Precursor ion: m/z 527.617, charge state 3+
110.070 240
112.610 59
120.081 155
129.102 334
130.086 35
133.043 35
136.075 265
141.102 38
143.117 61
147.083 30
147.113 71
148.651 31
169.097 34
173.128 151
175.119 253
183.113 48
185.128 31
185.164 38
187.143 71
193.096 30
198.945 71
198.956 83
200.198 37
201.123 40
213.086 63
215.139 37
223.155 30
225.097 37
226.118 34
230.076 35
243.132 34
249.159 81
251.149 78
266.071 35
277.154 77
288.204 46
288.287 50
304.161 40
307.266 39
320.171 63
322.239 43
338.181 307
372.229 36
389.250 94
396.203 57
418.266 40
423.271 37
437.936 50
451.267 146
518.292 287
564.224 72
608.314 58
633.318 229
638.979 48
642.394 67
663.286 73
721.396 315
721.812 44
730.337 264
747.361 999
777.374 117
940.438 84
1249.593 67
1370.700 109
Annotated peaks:
y1 +R	175.119
y2 +I	288.204
y3 +T	389.250
y4 +E	518.292
y5 +D	633.318
y6 +N	747.361
b2 +IS	201.123
b3 +H	338.181
b4 +I	451.267
b7 +VNG	721.396
y6-NH3	730.337
b2-H2O	183.113
b3-H2O	320.171
a2	173.128
a4	423.271
int(TI-CO)	187.143
int(TI)	215.139
int(HI-CO)	223.155
int(SH)	225.097
int(ND)	230.076
int(HI)	251.149
immonium H	110.070
Hits:
* ISHIVNGINDETIR [99%]
Mods: none
Formula: C67H113N21O23
Theoretical neutral mass: 1579.8318 Da
Explained intensity: 57%
Backbone bonds with an ion: 10 of 13
Protein: Putative laminin gamma-1 chain (A0A3Q0KS26)
Residues the ladder does not order: I1-S2, V5-G7

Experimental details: Sample origin: Schistosoma mansoni. Digested with trypsin. Instrument | Q Exactive HF.